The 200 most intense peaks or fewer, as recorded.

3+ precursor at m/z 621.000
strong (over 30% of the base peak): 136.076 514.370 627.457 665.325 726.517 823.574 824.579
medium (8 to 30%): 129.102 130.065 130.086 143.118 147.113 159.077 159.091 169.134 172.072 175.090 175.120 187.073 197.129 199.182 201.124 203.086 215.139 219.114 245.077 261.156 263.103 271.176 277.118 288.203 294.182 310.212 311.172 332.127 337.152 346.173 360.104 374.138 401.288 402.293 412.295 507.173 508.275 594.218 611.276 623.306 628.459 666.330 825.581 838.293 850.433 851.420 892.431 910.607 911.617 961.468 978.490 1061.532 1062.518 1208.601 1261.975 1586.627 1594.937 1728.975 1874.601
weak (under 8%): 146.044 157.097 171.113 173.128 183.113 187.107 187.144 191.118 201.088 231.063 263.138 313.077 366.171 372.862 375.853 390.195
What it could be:
#1 MAEFDEDLSPVLLIIR [99%]
Theoretical neutral mass: 1859.9703 Da
Share of listed intensity explained: 45%
Bonds covered: 12 of 15
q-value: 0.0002
Residues whose order the peaks leave open: M1-A2, F4-D5, E6-D7
Interpreted peaks: 823.574 (y_7) | 627.457 (y_5) | 824.579 (y_7+i) | 514.370 (y_4) | 726.517 (y_6) | 628.459 (y_5+i) | 910.607 (y_8) | 401.288 (y_3) | 838.293 (b_7) | 911.617 (y_8+i) | 175.120 (y_1) | 175.090 (a_2) | 412.295 (y_7(2+)) | 825.581 (y_7+2i) | 288.203 (y_2) | 271.176 (y_2-17) | 203.086 (b_2) | 507.173 (int(FDED)) | 332.127 (b_3) | 360.104 (int(DED)) | 310.212 (int(PVL)) | 594.218 (b_5) | 402.293 (y_3+i)
Looks chimeric with: GELDHLPEVAFYMQGGIDDVFK/4 at m/z 620.80, with 147.113 (y_1) | 187.073 (b_2) | 294.182 (y_2) | 508.275 (y_4) | 623.306 (y_5) | 665.325 (b_6) | 850.433 (y_8) | 978.490 (y_9) | 1208.601 (b_11)

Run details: Protease: trypsin. Peptides were fragmented with HCD.